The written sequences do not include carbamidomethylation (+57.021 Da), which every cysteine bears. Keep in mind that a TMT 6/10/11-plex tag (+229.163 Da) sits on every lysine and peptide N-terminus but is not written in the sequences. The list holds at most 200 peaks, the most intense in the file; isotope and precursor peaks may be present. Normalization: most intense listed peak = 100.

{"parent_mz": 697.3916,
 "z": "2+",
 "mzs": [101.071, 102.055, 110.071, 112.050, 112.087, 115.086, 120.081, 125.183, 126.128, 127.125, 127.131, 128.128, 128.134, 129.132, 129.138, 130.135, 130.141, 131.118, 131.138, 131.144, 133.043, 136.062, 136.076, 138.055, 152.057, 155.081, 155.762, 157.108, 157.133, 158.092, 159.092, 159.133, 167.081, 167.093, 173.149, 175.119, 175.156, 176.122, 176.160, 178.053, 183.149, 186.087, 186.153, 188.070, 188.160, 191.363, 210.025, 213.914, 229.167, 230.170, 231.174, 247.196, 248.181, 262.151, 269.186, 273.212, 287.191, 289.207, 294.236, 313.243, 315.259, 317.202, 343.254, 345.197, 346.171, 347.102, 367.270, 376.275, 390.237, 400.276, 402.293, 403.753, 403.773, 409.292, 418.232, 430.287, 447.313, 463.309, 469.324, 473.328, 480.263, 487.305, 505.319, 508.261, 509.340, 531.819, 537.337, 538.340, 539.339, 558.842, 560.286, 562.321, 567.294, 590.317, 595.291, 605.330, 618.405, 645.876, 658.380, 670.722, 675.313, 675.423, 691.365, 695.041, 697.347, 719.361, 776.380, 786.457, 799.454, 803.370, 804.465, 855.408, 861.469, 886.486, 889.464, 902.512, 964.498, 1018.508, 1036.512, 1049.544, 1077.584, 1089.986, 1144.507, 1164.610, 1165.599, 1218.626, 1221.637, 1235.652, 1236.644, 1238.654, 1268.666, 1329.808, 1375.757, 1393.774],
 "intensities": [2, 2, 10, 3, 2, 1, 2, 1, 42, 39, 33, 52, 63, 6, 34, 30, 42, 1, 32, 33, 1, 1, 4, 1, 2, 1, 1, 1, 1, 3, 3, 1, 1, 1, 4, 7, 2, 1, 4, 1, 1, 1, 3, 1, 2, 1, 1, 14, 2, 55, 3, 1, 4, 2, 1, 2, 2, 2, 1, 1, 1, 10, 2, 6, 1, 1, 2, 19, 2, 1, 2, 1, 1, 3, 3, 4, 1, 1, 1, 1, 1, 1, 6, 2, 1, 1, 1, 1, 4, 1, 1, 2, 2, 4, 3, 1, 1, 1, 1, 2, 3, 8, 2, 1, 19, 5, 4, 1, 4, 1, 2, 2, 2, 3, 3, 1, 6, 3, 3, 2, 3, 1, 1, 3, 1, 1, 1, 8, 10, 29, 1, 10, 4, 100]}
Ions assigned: 376.28 [y1 +K]; 505.32 [y2 +E]; 618.41 [y3 +L]; 675.42 [y4 +G]; 804.47 [y5 +E]; 964.50 [y6 +C]; 1077.58 [y7 +L]; 317.20 [b1 +S]; 430.29 [b2 +L]; 590.32 [b3 +C]; 719.36 [b4 +E]; 776.38 [b5 +G]; 889.46 [b6 +L]; 1018.51 [b7 +E]; 487.31 [y2-18]; 786.46 [y5-18]; 289.21 [a1]; 402.29 [a2]; 562.32 [a3]; 691.37 [a4]; 861.47 [a6]; 1393.77 [precursor]; 102.06 [E immonium]; 133.04 [C(cam) immonium]; 230.17 [tag ion]; 126.13 [reporter ion]; 127.13 [reporter ion]; 127.13 [reporter ion]; 128.13 [reporter ion]; 128.13 [reporter ion]; 129.13 [reporter ion]; 129.14 [reporter ion]; 130.14 [reporter ion]; 130.14 [reporter ion]; 131.14 [reporter ion]; 131.14 [reporter ion]; 231.17 [tag ion M+1]
Proposed peptides:
- SLCEGLEK (very high, 99%)
Chemical formula: C54[13C]8H106N12[15N]2O19S
Error: -0.1 ppm
Protein's organism: Homo sapiens
Order not fixed by the main ion series: none

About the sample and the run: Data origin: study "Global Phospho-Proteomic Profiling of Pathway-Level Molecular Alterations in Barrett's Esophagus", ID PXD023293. In terms of species, the sample is from Homo sapiens. Sample conditions: material: esophageal biopsy; multiplexed: Barrett's esophagus, paired adjacent normal and non-Barrett's control biopsies. Proteolytic enzyme: trypsin. These spectra were measured on Q Exactive HF-X. Charge deconvolution was applied to those fragments whose charge was readable.